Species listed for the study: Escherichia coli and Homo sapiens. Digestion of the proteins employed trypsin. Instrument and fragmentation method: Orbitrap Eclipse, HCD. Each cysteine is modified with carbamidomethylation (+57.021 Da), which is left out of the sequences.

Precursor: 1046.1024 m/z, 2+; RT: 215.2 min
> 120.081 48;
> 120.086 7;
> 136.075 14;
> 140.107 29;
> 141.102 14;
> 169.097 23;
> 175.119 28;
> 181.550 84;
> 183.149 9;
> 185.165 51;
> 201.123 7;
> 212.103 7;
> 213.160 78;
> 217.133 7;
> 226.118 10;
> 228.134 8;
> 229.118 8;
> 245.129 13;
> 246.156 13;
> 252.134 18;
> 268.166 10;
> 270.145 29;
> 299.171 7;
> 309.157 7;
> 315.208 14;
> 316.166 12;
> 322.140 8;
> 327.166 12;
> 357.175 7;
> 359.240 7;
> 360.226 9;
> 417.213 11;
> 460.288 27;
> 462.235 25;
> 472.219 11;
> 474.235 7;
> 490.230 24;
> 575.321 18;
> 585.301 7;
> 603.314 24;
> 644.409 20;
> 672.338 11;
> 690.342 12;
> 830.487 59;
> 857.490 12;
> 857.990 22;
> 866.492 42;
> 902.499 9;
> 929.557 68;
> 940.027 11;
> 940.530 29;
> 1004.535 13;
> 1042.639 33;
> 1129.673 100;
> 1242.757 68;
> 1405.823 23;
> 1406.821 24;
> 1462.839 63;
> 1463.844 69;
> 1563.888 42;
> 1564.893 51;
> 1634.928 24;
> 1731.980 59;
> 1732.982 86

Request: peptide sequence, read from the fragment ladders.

Given a precursor m/z of 1046.1024 and a charge of 2+, the neutral mass equals 2090.190 Da.

y series from the C-terminal end, starting value H2O + H+ (19.018):
y1 175.119: +156.101 = R
y2 246.156: +71.037 = A
y3 359.240: +113.084 = L/I
y4 460.288: +101.048 = T
y ion 644.409: +184.121 = a gap that could be A + L/I
y ion 830.487: +186.078 = W
y ion 929.557: +99.070 = V
y ion 1042.639: +113.082 = L/I
y ion 1129.673: +87.034 = S
y ion 1242.757: +113.084 = L/I
y ion 1405.823: +163.066 = Y
y ion 1462.839: +57.016 = G
y ion 1563.888: +101.049 = T
y ion 1634.928: +71.040 = A
y ion 1731.980: +97.052 = P
Mass difference, last y ion to MH+: 359.22 = residues left unassigned

The b series goes from the N-terminus, and its starting value is a proton (1.007):
b2 213.160: +212.153 = a gap that could be L/I + V
b3 360.226: +147.066 = F
b ion 1732.982: +1372.756 = residues left unassigned
Delta (MH+ - H2O - last b): 340.20 = residues left unassigned

Sequence with mass gaps: [gap 212.153]FPATGYLSLVW[gap 184.121]TLAR. Leu and Ile weigh the same, so both are written L.

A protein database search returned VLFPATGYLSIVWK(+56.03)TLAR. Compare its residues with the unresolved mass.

212.153 = VL (calculated 212.152)
184.121 = K(+56.03) (calculated 184.121)
Whole peptide: calculated 2090.193 Da, measured 2090.190.

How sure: good
Fragment ions:
1129.673: y9
1732.982: b15
213.160: b2
1463.844: y12 iso1
929.557: y7
1242.757: y10
1462.839: y12
830.487: y6
1731.980: y15
185.165: a2
1564.893: y13 iso1
120.081: Imm-F
866.492: y15^2
1563.888: y13
1042.639: y8
270.145: int. PAT
175.119: y1
460.288: y4
490.230: int. PATGY
1634.928: y14
1406.821: y11 iso1
603.314: int. PATGYL
1405.823: y11
169.097: int. PA
857.990: b15-H2O^2
644.409: y5
252.134: int. PAT-H2O
136.075: Imm-Y
141.102: int. PA-CO
245.129: int. FP
246.156: y2
316.166: int. FPA
327.166: int. PATG
857.490: y15-H2O^2
417.213: int. FPAT
940.027: y16^2
360.226: b3
322.140: int. TGY
217.133: int. FP-CO
359.240: y3
201.123: int. LS